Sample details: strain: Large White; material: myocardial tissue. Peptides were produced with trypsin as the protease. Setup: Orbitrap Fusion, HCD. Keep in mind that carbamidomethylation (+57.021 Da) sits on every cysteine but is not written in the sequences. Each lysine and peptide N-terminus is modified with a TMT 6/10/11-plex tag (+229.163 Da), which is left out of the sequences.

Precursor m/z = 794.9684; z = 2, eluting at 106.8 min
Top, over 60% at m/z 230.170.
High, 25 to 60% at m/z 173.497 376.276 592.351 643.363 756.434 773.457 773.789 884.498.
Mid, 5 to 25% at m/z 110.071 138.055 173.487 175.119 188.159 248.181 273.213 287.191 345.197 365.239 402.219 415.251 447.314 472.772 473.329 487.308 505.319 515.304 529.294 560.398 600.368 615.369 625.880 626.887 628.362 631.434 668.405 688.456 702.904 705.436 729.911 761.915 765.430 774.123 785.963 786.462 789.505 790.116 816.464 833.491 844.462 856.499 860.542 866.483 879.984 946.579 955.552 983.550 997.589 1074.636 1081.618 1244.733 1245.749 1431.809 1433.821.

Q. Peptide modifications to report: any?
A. No reportable modification.

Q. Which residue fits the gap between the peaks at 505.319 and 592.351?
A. The gap is 87.032, which matches serine (S), residue mass 87.032.

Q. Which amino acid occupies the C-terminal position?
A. Lysine, symbol K.

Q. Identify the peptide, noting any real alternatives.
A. DGLQLQLSEK
Confidence: almost certain

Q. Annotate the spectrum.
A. 230.170 (tag ion), 345.197 (b1), 376.276 (y1), 402.219 (b2), 487.308 (a3), 505.319 (y2), 515.304 (b3), 592.351 (y3), 615.369 (a4), 643.363 (b4), 705.436 (y4), 785.963 (p-H2O 2+), 786.462 (p-NH3 2+), 816.464 (y5-NH3), 833.491 (y5), 884.498 (b6), 946.579 (y6), 997.589 (b7), 1074.636 (y7), 1244.733 (y9)

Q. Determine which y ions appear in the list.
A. y1, y2, y3, y4, y5, y6, y7 and y9.

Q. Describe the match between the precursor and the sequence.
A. With a calculated m/z of 794.9692, the error comes to -1.0 ppm.

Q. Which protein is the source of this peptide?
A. Obscurin (OBSCN, A0A8W4FKS7), residues 2257 to 2266; the same sequence is also encoded elsewhere (other genes: 4).

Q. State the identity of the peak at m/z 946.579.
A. What appears at m/z 946.579 is y6, namely the last 6 residues (LQLSEK), charge 1+.